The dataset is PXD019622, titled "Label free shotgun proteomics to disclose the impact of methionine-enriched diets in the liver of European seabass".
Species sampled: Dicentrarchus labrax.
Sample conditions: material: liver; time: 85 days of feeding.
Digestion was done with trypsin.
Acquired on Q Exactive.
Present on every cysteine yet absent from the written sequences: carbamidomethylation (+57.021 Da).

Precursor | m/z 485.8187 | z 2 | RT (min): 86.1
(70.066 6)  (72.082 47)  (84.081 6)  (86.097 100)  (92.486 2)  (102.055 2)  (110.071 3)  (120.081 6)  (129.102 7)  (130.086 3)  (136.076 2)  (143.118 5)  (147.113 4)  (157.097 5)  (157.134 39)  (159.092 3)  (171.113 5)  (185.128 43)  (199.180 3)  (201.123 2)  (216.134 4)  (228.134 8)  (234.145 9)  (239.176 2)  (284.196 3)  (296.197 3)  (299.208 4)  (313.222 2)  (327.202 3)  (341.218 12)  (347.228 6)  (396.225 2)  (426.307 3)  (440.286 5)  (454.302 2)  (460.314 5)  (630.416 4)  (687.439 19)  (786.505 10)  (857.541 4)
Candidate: LAVGGILISK - 0.99
Modifications: none
Formula: C45H83N11O12
Theoretical neutral mass: 969.6223 Da
Precursor error: +0.6 ppm
Intensity explained: 88%
Backbone bonds with an ion: 8 of 9
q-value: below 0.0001
Organism: Dicentrarchus labrax
Annotated peaks:
Imm-V 72.082
Imm-K-NH3 84.081
Imm-L/I 86.097
y(1)-H2O+ 129.102
y(1)-NH3+ 130.086
internal AV-CO 143.118
y(1)+ 147.113
internal VG 157.097
a(2)+ 157.134
internal AV 171.113
b(2)+ 185.128
internal IS 201.123
y(2)-H2O+ 216.134
internal AVG 228.134
y(2)+ 234.145
b(3)+ 284.196
a(4)+ 313.222
internal VGGI 327.202
b(4)+ 341.218
y(3)+ 347.228
y(4)+ 460.314
y(6)+ 630.416
y(7)+ 687.439
y(8)+ 786.505
y(9)+ 857.541